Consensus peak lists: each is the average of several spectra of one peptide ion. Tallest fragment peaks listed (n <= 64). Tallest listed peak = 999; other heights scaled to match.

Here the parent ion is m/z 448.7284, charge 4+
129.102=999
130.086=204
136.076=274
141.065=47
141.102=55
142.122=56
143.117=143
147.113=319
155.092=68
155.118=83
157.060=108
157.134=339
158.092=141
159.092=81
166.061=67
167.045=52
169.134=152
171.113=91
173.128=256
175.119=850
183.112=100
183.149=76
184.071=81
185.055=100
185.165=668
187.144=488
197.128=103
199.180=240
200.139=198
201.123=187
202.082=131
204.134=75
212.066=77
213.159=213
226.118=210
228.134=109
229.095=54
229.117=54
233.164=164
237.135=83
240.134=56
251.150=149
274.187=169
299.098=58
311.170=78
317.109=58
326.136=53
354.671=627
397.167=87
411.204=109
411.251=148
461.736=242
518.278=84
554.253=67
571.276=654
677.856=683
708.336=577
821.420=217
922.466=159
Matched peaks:
- 175.119: y1+ +R
- 274.187: y2+ +V
- 571.276: y4+ +C[Carbamidomethyl]H
- 708.336: y5+ +H
- 354.671: y5++
- 821.420: y6+ +L
- 922.466: y7+ +T
- 461.736: y7++
- 518.278: y8++ +L
- 213.159: b2+ +VL
- 158.092: y1-NH3+
- 554.253: y4-NH3+
- 185.165: a2+
- 173.128: int(LS-CO)
- 183.112: int(LS-H2O)
- 184.071: int(SN-H2O)
- 200.139: int(NL-CO)
- 201.123: int(LS)
- 202.082: int(SN)
- 228.134: int(NL)
- 229.095: int(NN)
- 237.135: int(HV)
- 251.150: int(LH)
- 299.098: int(SND-H2O)
- 317.109: int(SND)
- 397.167: int(C[Carbamidomethyl]HV)
Assignment: VLSNDNNLTLHC[Carbamidomethyl]HVR
P(correct): 99%
Monoisotopic mass: 1790.8846 Da; Intensity explained: 52%; Bond coverage: 8 of 14

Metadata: This one is from Escherichia coli. The fragments were produced by HCD.